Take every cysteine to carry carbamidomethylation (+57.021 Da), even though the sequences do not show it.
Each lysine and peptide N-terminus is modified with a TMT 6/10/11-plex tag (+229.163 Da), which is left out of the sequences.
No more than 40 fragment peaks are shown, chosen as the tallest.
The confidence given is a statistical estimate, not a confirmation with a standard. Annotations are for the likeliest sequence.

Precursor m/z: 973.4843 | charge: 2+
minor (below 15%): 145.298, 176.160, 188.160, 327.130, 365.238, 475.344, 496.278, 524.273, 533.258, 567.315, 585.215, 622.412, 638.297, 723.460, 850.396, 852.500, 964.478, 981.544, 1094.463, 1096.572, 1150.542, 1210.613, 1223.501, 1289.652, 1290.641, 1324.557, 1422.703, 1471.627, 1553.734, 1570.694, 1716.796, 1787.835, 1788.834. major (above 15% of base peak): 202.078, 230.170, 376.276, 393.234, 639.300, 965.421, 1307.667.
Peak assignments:
mz,ion
230.170,intact tag
327.130,internal DPN
365.238,a1
376.276,y1
393.234,b1
475.344,y2
496.278,a2
524.273,b2
585.215,internal PNDEE
622.412,y3
639.300,b3
723.460,y4
850.396,b5
852.500,y5
964.478,parent-H2O++
965.421,b6
981.544,y6
1094.463,b7
1096.572,y7
1210.613,y8
1223.501,b8
1289.652,y9-H2O
1290.641,y9-NH3
1307.667,y9
1324.557,b9
1422.703,y10
1471.627,b10
1553.734,y11
1570.694,b11
Putative peptide: YMDPNDEETFVK
Confidence: 99%
Alternative assignments: nothing close
Modified residues: only the fixed ones | Chemical formula: C81[13C]8H134N16[15N]2O28S | Monoisotopic mass: 1944.9545 Da | Error: -0.2 ppm | Explained intensity: 84% | Backbone bonds with an ion: 11 of 11 | From protein: Leucine--tRNA ligase (leuS, A0A411DI35) | Residues whose order the peaks leave open: none

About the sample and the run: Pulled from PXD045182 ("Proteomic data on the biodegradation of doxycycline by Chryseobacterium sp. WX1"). organism=Chryseobacterium sp. P567. The peptides result from digestion with trypsin. Acquisition: HCD on Orbitrap Exploris 480.